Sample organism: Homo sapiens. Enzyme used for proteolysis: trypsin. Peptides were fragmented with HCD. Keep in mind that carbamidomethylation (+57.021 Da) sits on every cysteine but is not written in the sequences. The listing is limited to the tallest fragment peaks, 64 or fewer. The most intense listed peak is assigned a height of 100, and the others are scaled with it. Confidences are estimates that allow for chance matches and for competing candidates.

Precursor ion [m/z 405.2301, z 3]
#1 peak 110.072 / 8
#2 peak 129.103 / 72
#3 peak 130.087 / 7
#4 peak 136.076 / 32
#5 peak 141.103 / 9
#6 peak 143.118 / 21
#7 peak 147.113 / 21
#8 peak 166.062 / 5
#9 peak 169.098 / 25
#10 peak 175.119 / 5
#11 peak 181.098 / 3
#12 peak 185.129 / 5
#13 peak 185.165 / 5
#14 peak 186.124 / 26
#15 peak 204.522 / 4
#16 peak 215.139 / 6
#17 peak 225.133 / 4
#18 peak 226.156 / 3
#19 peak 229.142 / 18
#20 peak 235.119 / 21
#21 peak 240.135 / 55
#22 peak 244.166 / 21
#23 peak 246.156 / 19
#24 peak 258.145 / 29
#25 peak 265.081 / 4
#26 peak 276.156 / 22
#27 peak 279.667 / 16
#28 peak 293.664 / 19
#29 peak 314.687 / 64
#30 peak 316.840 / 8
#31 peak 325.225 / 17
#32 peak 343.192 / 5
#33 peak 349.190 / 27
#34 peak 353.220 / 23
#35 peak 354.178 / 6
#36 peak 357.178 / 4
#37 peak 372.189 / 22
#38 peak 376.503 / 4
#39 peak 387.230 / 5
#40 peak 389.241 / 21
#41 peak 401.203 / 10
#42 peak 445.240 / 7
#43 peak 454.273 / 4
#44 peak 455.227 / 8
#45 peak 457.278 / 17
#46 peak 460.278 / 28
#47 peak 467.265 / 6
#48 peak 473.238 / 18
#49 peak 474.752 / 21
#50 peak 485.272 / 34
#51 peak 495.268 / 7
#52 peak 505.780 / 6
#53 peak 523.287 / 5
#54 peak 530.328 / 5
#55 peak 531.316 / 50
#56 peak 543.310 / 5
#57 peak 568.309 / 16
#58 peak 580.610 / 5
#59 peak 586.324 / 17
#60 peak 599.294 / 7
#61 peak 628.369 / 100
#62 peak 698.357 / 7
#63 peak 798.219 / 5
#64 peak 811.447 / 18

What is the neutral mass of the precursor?
It is 1212.668 Da, since (m/z − 1.00728) × 3 gives that value.

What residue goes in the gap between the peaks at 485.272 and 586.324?
Subtraction gives 101.052, which matches the residue mass of threonine (T) (101.048).

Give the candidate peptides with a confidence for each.
GKGEITPAAIQ(+0.98)K
Confidence: 0.99

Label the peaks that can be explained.
129.103 -> y1-H2O+ | 130.087 -> y1-NH3+ | 147.113 -> y1+ | 169.098 -> b2-NH3+ | 185.129 -> int. AI | 186.124 -> b2+ | 215.139 -> int. IT | 225.133 -> b3-H2O+ | 240.135 -> int. PAA | 258.145 -> y2-H2O+ | 276.156 -> y2+ | 293.664 -> b6++ | 314.687 -> y6++ | 353.220 -> int. PAAI | 354.178 -> b4-H2O+ | 372.189 -> b4+ | 389.241 -> y3+ | 401.203 -> int. GEIT | 457.278 -> a5+ | 460.278 -> y4+ | 467.265 -> b5-H2O+ | 485.272 -> b5+ | 505.780 -> y10-H2O++ | 531.316 -> y5+ | 568.309 -> b6-H2O+ | 586.324 -> b6+ | 628.369 -> y6+

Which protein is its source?
Protein SSXT (SS18, Q15532), residues 12 to 23.

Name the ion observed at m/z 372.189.
m/z 372.189 is labelled b4+, which refers to the first 4 residues (GKGE), charge 1+.

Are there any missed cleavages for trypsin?
Missed sites: 1, after K2.